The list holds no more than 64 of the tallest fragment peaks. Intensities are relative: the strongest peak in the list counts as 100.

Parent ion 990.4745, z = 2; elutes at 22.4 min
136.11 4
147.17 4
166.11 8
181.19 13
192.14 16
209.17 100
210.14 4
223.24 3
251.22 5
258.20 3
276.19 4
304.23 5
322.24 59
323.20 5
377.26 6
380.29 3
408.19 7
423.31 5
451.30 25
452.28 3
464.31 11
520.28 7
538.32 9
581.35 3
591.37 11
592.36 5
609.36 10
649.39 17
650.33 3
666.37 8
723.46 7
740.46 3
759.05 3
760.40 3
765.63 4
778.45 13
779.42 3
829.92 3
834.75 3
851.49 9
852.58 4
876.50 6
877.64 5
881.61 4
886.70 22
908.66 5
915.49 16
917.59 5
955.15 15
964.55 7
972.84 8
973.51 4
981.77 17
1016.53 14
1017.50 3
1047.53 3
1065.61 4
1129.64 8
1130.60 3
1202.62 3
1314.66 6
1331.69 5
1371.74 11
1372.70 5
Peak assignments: 147.17 is y1 +K; 276.19 is y2 +E; 377.26 is y3 +T; 464.31 is y4 +S; 649.39 is y6 +GQ; 778.45 is y7 +E; 915.49 is y8 +H; 1016.53 is y9 +T; 1129.64 is y10 +L; 1371.74 is y13 +GGQ; 829.92 is y16²⁺ +ESA; 886.70 is y17²⁺ +L; 955.15 is y18²⁺ +H; 209.17 is b2 +AH; 322.24 is b3 +L; 451.30 is b4 +E; 538.32 is b5 +S; 609.36 is b6 +A; 666.37 is b7 +G; 723.46 is b8 +G; 851.49 is b9 +Q; 964.55 is b10 +L; 1065.61 is b11 +T; 1202.62 is b12 +H; 1331.69 is b13 +E; 258.20 is y2-H2O; 760.40 is y7-H2O; 192.14 is b2-NH3; 304.23 is b3-H2O; 520.28 is b5-H2O; 591.37 is b6-H2O; 1047.53 is b11-H2O; 181.19 is a2; 423.31 is a4; 581.35 is a6; 981.77 is prec-H2O²⁺; 452.28 is b4 iso1; 650.33 is y6 iso1; 779.42 is y7 iso1; 852.58 is b9 iso1; 1017.50 is y9 iso1; 1130.60 is y10 iso1; 1372.70 is y13 iso1
Best match: AHLESAGGQLTHEGQSTEK
Reliability: 0.99
Runners-up: -
Modifications: none; Molecular formula: C81H130N26O32; Theoretical neutral mass: 1978.9344 Da; Mass error: +0.0 ppm; Explained intensity: 83%; From protein: DNA protection during starvation protein (dps, A0R692); Location: 154-172; Precursor neutral mass: 1978.934 Da; Order not fixed by the main ion series: G14-Q15

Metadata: The sample material stems from Mycolicibacterium smegmatis. Experimental condition: material: whole cells; medium: Middlebrook 7H9; time: mid-exponential phase (OD600 0.8); genotype: nagA deletion mutant. The digesting enzyme was trypsin. Data were collected on Orbitrap Fusion. Fragment masses are of low resolution, good to about 0.5 m/z.